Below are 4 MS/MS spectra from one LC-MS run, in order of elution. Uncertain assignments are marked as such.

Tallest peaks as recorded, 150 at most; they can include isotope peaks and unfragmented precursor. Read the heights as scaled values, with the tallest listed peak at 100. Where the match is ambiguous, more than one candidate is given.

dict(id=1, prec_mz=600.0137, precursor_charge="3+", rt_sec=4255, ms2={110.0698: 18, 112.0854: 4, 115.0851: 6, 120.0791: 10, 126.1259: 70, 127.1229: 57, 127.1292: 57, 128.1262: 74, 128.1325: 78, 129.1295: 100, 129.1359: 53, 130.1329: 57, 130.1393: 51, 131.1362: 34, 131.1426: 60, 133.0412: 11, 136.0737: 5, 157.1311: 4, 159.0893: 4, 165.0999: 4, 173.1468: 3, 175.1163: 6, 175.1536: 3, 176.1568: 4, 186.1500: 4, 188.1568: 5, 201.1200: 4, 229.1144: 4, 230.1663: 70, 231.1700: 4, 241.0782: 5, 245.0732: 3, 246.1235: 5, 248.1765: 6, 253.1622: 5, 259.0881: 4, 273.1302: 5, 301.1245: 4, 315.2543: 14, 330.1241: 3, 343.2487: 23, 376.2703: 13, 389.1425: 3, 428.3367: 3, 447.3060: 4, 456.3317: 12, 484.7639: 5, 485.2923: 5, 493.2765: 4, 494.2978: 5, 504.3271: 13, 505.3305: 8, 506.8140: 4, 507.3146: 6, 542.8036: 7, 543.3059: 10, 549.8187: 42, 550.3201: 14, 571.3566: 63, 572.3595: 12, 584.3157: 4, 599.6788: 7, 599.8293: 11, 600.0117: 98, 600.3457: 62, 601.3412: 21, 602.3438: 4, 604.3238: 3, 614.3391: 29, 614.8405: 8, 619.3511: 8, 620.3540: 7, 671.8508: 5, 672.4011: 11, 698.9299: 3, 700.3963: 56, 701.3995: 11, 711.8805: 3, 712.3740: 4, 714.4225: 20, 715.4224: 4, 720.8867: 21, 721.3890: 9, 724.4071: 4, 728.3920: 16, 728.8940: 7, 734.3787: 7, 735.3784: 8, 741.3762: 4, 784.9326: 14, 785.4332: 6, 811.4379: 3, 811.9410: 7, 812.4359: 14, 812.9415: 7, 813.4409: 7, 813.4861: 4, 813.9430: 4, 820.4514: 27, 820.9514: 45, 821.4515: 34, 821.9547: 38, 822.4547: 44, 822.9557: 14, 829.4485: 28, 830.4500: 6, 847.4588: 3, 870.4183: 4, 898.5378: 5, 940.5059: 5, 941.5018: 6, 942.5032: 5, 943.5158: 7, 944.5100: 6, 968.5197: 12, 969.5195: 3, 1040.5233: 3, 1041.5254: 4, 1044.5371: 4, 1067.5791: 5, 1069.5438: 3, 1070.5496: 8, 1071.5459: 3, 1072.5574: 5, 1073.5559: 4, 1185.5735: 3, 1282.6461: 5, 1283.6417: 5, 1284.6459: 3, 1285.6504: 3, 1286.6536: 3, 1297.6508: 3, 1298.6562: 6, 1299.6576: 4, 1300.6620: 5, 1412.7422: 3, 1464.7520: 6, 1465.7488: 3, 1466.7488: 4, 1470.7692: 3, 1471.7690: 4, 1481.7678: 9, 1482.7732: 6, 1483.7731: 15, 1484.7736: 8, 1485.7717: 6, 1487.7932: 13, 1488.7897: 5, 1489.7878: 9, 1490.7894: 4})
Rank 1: [TMT6plex]-IIDEIRDLN[Ammonia-loss]QK[TMT6plex]
Estimated probability: 0.75
Other possibilities: none found
Neutral mass: 1797.019 Da
Fragment assignments: [(112.09, "imm(R-NH3)"), (126.13, "reporter"), (127.12, "reporter"), (127.13, "reporter"), (128.13, "reporter"), (128.13, "reporter"), (129.13, "reporter"), (129.14, "reporter"), (130.13, "reporter"), (130.14, "reporter"), (131.14, "reporter"), (131.14, "reporter"), (201.12, "internal-ID-CO"), (229.11, "internal-ID"), (230.17, "whole tag"), (231.17, "whole tag isotope"), (245.07, "internal-DE"), (315.25, "a1+"), (343.25, "b1+"), (376.27, "y1+"), (428.34, "a2+"), (456.33, "b2+"), (484.76, "y6-NH3++"), (485.29, "b6++"), (493.28, "y6++"), (504.33, "y2+"), (505.33, "y2+ isotope"), (542.80, "b7++"), (549.82, "y7++"), (550.32, "y7++ isotope"), (571.36, "b3+"), (572.36, "b3+ isotope"), (584.32, "y3-NH3+"), (600.01, "precursor+++"), (600.35, "precursor+++ isotope"), (614.34, "y8++"), (614.84, "y8++ isotope"), (671.85, "y9++"), (672.40, "a4+"), (700.40, "b4+"), (701.40, "b4+ isotope"), (711.88, "b10++"), (714.42, "y4+"), (715.42, "y4+ isotope"), (728.39, "y10++"), (728.89, "y10++ isotope"), (811.44, "y5-H2O+"), (813.49, "b5+"), (829.45, "y5+"), (830.45, "y5+ isotope"), (968.52, "y6-NH3+"), (969.52, "y6-NH3+ isotope"), (1067.58, "b7-NH3+")]

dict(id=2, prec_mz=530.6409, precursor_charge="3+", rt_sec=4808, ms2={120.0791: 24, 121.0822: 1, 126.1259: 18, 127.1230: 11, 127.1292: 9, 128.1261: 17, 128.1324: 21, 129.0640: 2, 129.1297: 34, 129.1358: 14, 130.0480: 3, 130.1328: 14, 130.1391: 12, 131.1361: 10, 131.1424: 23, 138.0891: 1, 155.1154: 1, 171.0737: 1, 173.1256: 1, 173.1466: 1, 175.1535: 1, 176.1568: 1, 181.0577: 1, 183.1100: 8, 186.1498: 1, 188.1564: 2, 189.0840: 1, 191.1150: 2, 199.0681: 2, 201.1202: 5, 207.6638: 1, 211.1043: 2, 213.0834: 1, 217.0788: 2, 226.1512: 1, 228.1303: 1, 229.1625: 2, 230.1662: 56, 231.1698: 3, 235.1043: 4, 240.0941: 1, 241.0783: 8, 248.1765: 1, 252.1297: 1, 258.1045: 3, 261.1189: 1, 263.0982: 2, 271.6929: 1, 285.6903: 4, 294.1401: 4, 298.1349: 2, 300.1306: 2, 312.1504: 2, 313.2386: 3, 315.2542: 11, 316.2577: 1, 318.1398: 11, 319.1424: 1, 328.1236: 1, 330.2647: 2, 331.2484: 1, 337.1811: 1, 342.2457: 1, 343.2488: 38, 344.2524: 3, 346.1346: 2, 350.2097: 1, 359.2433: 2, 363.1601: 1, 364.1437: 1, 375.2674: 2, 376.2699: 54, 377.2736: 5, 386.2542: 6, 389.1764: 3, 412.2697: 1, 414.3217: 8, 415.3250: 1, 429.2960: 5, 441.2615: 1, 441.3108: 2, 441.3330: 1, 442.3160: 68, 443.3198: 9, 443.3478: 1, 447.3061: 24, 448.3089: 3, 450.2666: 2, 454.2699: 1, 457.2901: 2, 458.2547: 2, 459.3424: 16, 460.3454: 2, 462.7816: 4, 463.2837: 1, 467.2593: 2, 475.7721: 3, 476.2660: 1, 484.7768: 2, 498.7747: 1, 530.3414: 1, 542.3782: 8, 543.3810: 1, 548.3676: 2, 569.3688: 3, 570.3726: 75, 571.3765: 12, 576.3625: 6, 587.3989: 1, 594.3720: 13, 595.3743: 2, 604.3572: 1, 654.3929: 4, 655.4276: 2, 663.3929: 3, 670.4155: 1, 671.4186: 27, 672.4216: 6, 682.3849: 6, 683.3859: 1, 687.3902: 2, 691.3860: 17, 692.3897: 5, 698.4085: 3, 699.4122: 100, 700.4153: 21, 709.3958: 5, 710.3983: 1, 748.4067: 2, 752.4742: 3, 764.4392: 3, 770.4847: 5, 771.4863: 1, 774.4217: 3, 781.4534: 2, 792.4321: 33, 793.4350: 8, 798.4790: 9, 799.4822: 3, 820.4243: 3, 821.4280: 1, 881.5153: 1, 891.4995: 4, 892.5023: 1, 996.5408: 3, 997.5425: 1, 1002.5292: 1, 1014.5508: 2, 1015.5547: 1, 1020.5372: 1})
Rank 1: [TMT6plex]-LVQEVT[Dehydrated]DFAK[TMT6plex]
Estimated probability: 0.70
Other possibilities: [TMT6plex]-LVQEVTD[Dehydrated]FAK[TMT6plex] (prob. 0.20)
Neutral mass: 1588.901 Da
Fragment assignments, assuming the first: [(120.08, "imm(F)"), (121.08, "imm(F) isotope"), (126.13, "reporter"), (127.12, "reporter"), (127.13, "reporter"), (128.13, "reporter"), (128.13, "reporter"), (129.13, "reporter"), (129.14, "reporter"), (130.13, "reporter"), (130.14, "reporter"), (131.14, "reporter"), (131.14, "reporter"), (155.12, "internal-VT[Dehydrated]-CO"), (171.07, "internal-T[Dehydrated]D-CO"), (181.06, "internal-T[Dehydrated]D-H2O"), (183.11, "internal-VT[Dehydrated]"), (199.07, "internal-T[Dehydrated]D"), (228.13, "internal-VQ"), (230.17, "whole tag"), (231.17, "whole tag isotope"), (235.10, "internal-DF-CO"), (240.09, "internal-QE-H2O"), (258.10, "internal-QE"), (263.10, "internal-DF"), (294.14, "internal-EVT[Dehydrated]-H2O"), (298.13, "internal-VT[Dehydrated]D"), (312.15, "internal-EVT[Dehydrated]"), (315.25, "a1+"), (316.26, "a1+ isotope"), (328.12, "internal-T[Dehydrated]DF-H2O"), (343.25, "b1+"), (344.25, "b1+ isotope"), (346.13, "internal-T[Dehydrated]DF"), (359.24, "y1-NH3+"), (376.27, "y1+"), (377.27, "y1+ isotope"), (414.32, "a2+"), (415.33, "a2+ isotope"), (429.30, "y2-H2O+"), (442.32, "b2+"), (443.32, "b2+ isotope"), (447.31, "y2+"), (448.31, "y2+ isotope"), (542.38, "a3+"), (543.38, "a3+ isotope"), (570.37, "b3+"), (571.38, "b3+ isotope"), (576.36, "y3-H2O+"), (594.37, "y3+"), (595.37, "y3+ isotope"), (671.42, "a4+"), (672.42, "a4+ isotope"), (682.38, "b4-NH3+"), (683.39, "b4-NH3+ isotope"), (691.39, "y4-H2O+"), (692.39, "y4-H2O+ isotope"), (699.41, "b4+"), (700.42, "b4+ isotope"), (709.40, "y4+"), (710.40, "y4+ isotope"), (770.48, "a5+"), (771.49, "a5+ isotope"), (774.42, "y5-H2O+"), (781.45, "b5-NH3+"), (792.43, "y5+"), (793.44, "y5+ isotope"), (798.48, "b5+"), (799.48, "b5+ isotope"), (881.52, "b6+"), (891.50, "y6+"), (892.50, "y6+ isotope"), (996.54, "b7+"), (997.54, "b7+ isotope"), (1002.53, "y7-H2O+"), (1020.54, "y7+")]

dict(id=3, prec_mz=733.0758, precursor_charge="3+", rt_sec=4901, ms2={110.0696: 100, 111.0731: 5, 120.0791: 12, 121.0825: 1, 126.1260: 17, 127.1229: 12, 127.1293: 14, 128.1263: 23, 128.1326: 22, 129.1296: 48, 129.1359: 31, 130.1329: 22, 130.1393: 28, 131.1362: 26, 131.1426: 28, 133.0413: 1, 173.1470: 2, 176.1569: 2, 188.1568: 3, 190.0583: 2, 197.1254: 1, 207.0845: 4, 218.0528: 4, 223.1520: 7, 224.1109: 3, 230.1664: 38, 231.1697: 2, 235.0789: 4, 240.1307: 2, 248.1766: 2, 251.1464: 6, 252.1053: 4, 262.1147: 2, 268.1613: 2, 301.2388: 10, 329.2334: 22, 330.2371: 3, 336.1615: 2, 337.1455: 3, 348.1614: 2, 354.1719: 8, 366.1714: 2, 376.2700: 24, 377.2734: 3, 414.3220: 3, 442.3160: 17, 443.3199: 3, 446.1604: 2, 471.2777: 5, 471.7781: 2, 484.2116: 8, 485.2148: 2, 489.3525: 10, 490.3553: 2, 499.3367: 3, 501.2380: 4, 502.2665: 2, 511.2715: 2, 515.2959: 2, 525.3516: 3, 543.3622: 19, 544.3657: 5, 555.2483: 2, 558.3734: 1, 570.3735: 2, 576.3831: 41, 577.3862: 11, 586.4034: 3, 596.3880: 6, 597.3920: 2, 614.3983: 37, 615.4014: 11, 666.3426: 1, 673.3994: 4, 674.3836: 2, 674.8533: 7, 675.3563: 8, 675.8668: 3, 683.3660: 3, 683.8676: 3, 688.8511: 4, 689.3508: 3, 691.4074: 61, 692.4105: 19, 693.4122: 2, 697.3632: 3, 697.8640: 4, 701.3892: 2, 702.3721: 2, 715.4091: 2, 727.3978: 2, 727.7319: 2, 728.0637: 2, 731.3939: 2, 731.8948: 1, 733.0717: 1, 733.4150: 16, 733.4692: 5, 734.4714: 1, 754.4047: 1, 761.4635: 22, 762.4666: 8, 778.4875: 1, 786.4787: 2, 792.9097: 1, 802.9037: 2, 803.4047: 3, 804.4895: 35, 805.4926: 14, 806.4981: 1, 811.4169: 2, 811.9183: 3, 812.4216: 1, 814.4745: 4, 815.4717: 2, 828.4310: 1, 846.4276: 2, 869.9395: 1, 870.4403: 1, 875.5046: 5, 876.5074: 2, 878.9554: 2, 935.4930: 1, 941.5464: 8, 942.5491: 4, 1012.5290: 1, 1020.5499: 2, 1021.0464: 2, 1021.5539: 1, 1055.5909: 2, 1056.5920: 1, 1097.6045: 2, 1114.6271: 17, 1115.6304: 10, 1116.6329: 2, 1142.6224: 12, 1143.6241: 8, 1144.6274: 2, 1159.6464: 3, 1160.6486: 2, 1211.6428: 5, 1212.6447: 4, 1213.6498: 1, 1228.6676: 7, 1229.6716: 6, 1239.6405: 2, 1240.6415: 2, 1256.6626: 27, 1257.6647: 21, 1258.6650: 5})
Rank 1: [TMT6plex]-VITAFND[Dehydrated]GLNHLDSLK[TMT6plex]
Estimated probability: 0.85
Other possibilities: none found
Intensity explained: 87%
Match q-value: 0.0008
Neutral mass: 2196.206 Da
Fragment assignments: [(110.07, "imm(H)"), (111.07, "imm(H) isotope"), (120.08, "imm(F)"), (121.08, "imm(F) isotope"), (126.13, "reporter"), (127.12, "reporter"), (127.13, "reporter"), (128.13, "reporter"), (128.13, "reporter"), (129.13, "reporter"), (129.14, "reporter"), (130.13, "reporter"), (130.14, "reporter"), (131.14, "reporter"), (131.14, "reporter"), (223.15, "internal-HL-CO"), (224.11, "internal-NH-CO"), (230.17, "whole tag"), (231.17, "whole tag isotope"), (251.15, "internal-HL"), (252.11, "internal-NH"), (262.11, "internal-FN"), (301.24, "a1+"), (329.23, "b1+"), (330.24, "b1+ isotope"), (366.17, "internal-HLD"), (376.27, "y1+"), (377.27, "y1+ isotope"), (414.32, "a2+"), (442.32, "b2+"), (443.32, "b2+ isotope"), (471.28, "y6++"), (471.78, "y6++ isotope"), (489.35, "y2+"), (490.36, "y2+ isotope"), (525.35, "b3-H2O+"), (543.36, "b3+"), (544.37, "b3+ isotope"), (558.37, "y3-H2O+"), (576.38, "y3+"), (577.39, "y3+ isotope"), (586.40, "a4+"), (596.39, "b4-H2O+"), (597.39, "b4-H2O+ isotope"), (614.40, "b4+"), (615.40, "b4+ isotope"), (673.40, "y4-H2O+"), (674.38, "y4-NH3+"), (688.85, "b11-NH3++"), (689.35, "b11-NH3++ isotope"), (691.41, "y4+"), (692.41, "y4+ isotope"), (693.41, "y4+ 2nd isotope"), (697.36, "b11++"), (697.86, "b11++ isotope"), (727.40, "precursor-NH3+++"), (727.73, "precursor-NH3+++ isotope"), (728.06, "precursor-NH3+++ 2nd isotope"), (733.07, "precursor+++"), (733.47, "a5+"), (734.47, "a5+ isotope"), (761.46, "b5+"), (762.47, "b5+ isotope"), (786.48, "y5-H2O+"), (802.90, "b13-NH3++"), (803.40, "b13-NH3++ isotope"), (804.49, "y5+"), (805.49, "y5+ isotope"), (806.50, "y5+ 2nd isotope"), (811.42, "b13++"), (811.92, "b13++ isotope"), (812.42, "b13++ 2nd isotope"), (846.43, "b14-NH3++"), (869.94, "y14-NH3++"), (870.44, "y14-NH3++ isotope"), (875.50, "b6+"), (876.51, "b6+ isotope"), (941.55, "y6+"), (942.55, "y6+ isotope"), (1055.59, "y7+"), (1056.59, "y7+ isotope"), (1114.63, "a9+"), (1115.63, "a9+ isotope"), (1116.63, "a9+ 2nd isotope"), (1142.62, "b9+"), (1143.62, "b9+ isotope"), (1144.63, "b9+ 2nd isotope"), (1228.67, "a10+"), (1229.67, "a10+ isotope"), (1239.64, "b10-NH3+"), (1240.64, "b10-NH3+ isotope"), (1256.66, "b10+"), (1257.66, "b10+ isotope"), (1258.67, "b10+ 2nd isotope")]

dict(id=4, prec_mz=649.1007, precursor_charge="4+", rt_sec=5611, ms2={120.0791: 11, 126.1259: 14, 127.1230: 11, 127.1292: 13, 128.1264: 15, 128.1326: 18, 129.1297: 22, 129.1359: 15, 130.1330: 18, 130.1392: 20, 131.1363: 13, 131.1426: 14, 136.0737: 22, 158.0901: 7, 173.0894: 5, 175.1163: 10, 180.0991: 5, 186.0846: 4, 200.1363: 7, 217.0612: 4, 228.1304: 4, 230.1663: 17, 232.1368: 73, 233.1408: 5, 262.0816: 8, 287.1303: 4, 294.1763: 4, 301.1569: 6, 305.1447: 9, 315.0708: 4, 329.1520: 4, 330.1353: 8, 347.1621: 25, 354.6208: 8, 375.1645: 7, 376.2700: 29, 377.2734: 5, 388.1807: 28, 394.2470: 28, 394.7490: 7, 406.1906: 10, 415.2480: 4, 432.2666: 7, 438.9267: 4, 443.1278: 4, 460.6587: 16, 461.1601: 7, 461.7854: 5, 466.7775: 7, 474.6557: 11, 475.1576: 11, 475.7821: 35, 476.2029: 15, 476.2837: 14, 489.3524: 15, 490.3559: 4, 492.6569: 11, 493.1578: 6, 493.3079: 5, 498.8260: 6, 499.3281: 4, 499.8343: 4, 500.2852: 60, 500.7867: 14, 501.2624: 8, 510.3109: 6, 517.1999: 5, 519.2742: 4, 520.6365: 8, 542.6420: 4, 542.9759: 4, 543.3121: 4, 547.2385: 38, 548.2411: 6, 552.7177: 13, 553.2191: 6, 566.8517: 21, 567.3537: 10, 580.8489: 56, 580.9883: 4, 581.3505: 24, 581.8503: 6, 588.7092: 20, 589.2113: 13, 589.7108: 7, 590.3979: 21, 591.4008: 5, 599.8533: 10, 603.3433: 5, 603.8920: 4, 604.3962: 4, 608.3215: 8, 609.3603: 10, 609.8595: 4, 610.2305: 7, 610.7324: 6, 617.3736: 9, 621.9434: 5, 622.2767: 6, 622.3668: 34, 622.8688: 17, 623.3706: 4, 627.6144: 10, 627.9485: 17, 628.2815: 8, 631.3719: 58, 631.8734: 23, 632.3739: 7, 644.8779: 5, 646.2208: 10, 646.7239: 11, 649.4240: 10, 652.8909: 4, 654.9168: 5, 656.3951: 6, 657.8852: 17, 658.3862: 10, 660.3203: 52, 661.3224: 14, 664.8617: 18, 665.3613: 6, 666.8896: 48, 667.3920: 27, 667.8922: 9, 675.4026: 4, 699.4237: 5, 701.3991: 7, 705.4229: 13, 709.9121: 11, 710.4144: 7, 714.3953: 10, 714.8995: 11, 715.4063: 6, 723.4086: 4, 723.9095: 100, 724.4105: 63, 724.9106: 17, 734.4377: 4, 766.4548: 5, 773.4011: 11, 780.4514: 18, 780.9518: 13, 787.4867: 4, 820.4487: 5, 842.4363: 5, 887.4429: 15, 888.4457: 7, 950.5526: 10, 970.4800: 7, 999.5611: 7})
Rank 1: [TMT6plex]-EK[TMT6plex]FSPLTANLM[Oxidation]NLLAEN[Deamidated]GR
Estimated probability: 0.99
Other possibilities: none found
Intensity explained: 59%
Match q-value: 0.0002
Neutral mass: 2592.374 Da
Fragment assignments: [(120.08, "imm(F)"), (126.13, "reporter"), (127.12, "reporter"), (127.13, "reporter"), (128.13, "reporter"), (128.13, "reporter"), (129.13, "reporter"), (129.14, "reporter"), (130.13, "reporter"), (130.14, "reporter"), (131.14, "reporter"), (131.14, "reporter"), (158.09, "y1-NH3+"), (173.09, "internal-TA"), (175.12, "y1+"), (186.08, "internal-AN"), (200.14, "internal-NL-CO"), (228.13, "internal-NL"), (230.17, "whole tag"), (232.14, "y2+"), (233.14, "y2+ isotope"), (262.08, "internal-M[Oxidation]N"), (287.13, "internal-TAN"), (329.15, "y3-H2O+"), (330.14, "y3-NH3+"), (347.16, "y3+"), (375.16, "internal-NLM[Oxidation]"), (432.27, "b3++"), (466.78, "b4-H2O++"), (475.78, "b4++"), (476.20, "y4+"), (476.28, "b4++ isotope"), (547.24, "y5+"), (548.24, "y5+ isotope"), (580.85, "b6++"), (581.35, "b6++ isotope"), (581.85, "b6++ 2nd isotope"), (622.37, "b7-H2O++"), (622.87, "b7-H2O++ isotope"), (623.37, "b7-H2O++ 2nd isotope"), (631.37, "b7++"), (631.87, "b7++ isotope"), (632.37, "b7++ 2nd isotope"), (657.89, "b8-H2O++"), (658.39, "b8-H2O++ isotope"), (660.32, "y6+"), (661.32, "y6+ isotope"), (666.89, "b8++"), (667.39, "b8++ isotope"), (667.89, "b8++ 2nd isotope"), (714.90, "b9-H2O++"), (715.41, "b9-H2O++ isotope"), (723.91, "b9++"), (724.41, "b9++ isotope"), (724.91, "b9++ 2nd isotope"), (773.40, "y7+"), (780.45, "b10++"), (780.95, "b10++ isotope"), (887.44, "y8+"), (888.45, "y8+ isotope"), (950.55, "b4+"), (970.48, "y9-CH4SO+")]

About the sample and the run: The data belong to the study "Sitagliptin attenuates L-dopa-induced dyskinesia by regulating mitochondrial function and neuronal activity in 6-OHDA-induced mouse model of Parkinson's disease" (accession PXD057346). The sample material stems from Mus musculus. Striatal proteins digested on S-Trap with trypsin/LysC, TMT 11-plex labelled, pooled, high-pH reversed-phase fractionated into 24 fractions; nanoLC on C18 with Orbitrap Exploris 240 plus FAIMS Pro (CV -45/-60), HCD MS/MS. Sample conditions: run type: fraction series; material: striatum; mixed conditions: vehicle + L-dopa and sitagliptin + L-dopa; fraction: fraction 01. The proteins were cleaved with trypsin. Fragmentation: HCD; instrument: Orbitrap Exploris 240.